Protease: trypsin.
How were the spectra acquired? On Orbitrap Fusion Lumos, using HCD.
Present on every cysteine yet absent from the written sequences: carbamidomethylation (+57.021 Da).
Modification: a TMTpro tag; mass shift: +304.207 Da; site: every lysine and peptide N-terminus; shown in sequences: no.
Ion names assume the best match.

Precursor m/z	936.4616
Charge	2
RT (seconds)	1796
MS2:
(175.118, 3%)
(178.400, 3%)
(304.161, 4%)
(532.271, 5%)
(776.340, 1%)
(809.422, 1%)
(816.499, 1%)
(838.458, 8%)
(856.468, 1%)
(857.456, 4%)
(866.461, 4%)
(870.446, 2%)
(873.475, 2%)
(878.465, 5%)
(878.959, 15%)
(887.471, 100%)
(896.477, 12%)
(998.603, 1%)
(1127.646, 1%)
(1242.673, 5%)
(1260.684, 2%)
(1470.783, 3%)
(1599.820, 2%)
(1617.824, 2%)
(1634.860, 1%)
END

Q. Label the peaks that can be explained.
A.
175.118,y1
304.161,y2
532.271,y4
776.340,y6
816.499,b4
887.471,precursor-H3PO4^2
998.603,b6-H3PO4
1127.646,b7-H3PO4
1242.673,b8-H3PO4
1470.783,b10-H3PO4
1599.820,b11-H3PO4

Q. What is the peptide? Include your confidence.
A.
- LQNRIS(+79.97)EDVEER - high, 99%

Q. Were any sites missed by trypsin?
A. Missed after R4; count 1.

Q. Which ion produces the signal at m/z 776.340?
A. m/z 776.340, ion y6, the last 6 residues (EDVEER), charge 1+.

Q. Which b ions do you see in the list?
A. b4.